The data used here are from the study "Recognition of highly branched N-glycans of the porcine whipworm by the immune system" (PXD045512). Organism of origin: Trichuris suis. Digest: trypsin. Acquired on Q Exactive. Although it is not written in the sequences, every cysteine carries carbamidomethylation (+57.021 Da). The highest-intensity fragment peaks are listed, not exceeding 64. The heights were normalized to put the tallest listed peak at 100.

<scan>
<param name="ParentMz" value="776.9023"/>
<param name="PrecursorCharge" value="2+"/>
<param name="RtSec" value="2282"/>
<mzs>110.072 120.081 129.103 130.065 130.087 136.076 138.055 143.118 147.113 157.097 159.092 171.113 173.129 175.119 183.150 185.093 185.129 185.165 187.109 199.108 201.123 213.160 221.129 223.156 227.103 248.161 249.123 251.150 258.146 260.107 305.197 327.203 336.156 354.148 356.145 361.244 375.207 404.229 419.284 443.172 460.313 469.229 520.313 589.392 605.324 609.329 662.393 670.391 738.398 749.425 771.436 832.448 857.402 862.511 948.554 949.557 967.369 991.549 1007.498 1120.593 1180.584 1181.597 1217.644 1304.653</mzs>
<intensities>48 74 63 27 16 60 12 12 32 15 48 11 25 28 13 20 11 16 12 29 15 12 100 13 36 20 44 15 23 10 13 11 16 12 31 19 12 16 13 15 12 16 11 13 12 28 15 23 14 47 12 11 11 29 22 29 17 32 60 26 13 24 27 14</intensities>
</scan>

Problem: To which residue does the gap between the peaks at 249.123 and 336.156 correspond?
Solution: The residue mass of serine (S) is 87.032, which matches the gap of 87.033.

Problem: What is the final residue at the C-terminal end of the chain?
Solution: Lysine, symbol K.

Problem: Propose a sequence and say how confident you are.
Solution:
1) TFSPEEISAMVLTK - firm, 99%

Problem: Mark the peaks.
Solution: 120.081 = Imm-F, 129.103 = y1-H2O, 130.087 = y1-NH3, 147.113 = y1, 221.129 = a2, 248.161 = y2, 249.123 = b2, 336.156 = b3, 356.145 = internal PEE, 361.244 = y3, 460.313 = y4, 469.229 = internal PEEI, 609.329 = y11++, 662.393 = y6, 749.425 = y7, 862.511 = y8, 991.549 = y9, 1120.593 = y10, 1217.644 = y11

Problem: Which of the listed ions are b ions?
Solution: b2 and b3.

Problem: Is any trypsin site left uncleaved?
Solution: The peptide contains none.

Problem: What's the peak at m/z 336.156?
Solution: m/z 336.156 is b3: the first 3 residues (TFS), charge 1+.

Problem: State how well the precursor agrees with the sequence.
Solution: Taking 776.9000 as the calculated m/z, the error equals +3.0 ppm.